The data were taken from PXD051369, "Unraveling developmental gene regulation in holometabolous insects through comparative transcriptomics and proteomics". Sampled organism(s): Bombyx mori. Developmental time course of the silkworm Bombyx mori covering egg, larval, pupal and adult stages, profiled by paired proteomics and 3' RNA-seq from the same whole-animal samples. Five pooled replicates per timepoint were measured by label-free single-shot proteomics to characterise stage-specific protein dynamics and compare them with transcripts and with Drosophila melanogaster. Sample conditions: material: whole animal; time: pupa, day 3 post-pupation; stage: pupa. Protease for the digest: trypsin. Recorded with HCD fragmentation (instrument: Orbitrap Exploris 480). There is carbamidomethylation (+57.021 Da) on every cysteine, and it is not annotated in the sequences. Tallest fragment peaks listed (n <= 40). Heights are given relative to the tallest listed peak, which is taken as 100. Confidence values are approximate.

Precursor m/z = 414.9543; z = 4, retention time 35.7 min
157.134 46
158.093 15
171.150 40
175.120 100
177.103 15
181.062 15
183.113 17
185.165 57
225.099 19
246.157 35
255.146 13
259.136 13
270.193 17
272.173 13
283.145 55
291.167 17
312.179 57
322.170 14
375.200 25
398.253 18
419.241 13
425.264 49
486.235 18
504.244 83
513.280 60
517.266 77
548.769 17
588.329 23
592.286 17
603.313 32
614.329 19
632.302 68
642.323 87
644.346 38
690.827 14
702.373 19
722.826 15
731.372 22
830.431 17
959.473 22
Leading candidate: VLNM[Oxidation]SHEQNYLHR
Match probability: 99%
Elemental formula: C70H109N23O22S
Monoisotopic mass: 1655.7838 Da
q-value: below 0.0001
Neutral mass: 1655.788 Da
Peak assignments: {"175.120": "y1", "312.179": "y2", "425.264": "y3", "588.329": "y4", "702.373": "y5", "830.431": "y6", "959.473": "y7", "548.769": "y8^2+", "592.286": "y9^2+", "722.826": "y11^2+", "158.093": "y1-NH3", "690.827": "y11-CH4SO^2+", "185.165": "a2"}